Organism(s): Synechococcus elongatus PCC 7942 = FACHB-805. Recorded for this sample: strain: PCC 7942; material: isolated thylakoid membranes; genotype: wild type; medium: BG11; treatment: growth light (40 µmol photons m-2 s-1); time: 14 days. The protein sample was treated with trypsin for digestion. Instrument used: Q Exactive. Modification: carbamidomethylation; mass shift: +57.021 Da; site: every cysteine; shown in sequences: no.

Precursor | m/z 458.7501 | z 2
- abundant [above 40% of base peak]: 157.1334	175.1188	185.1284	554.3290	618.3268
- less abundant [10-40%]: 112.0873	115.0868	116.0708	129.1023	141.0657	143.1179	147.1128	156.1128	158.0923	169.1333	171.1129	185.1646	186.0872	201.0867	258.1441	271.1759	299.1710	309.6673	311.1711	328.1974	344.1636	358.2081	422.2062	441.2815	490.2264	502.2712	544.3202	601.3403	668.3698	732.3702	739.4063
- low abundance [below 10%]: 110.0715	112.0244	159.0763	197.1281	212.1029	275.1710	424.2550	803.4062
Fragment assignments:
* 147.1128 = y1
* 275.1710 = y2
* 422.2062 = y3
* 618.3268 = y5
* 309.6673 = y5^2
* 732.3702 = y6
* 803.4062 = y7
* 185.1284 = b2
* 299.1710 = b3
* 129.1023 = y1-H2O
* 258.1441 = y2-NH3
* 358.2081 = y3-CH4SO
* 554.3290 = y5-CH4SO
* 668.3698 = y6-CH4SO
* 739.4063 = y7-CH4SO
* 157.1334 = a2
* 271.1759 = a3
* 311.1711 = internal NPV
* 344.1636 = internal PVM(ox)
Candidate: IANPVM(ox)QK
P(correct): 0.99
Modified residues: oxidation on M6; Chemical formula: C39H69N11O12S; Precursor mass error: +0.9 ppm; Cleavages seen: 6 of 7; Taxon: Synechococcus elongatus; Precursor neutral mass: 915.486 Da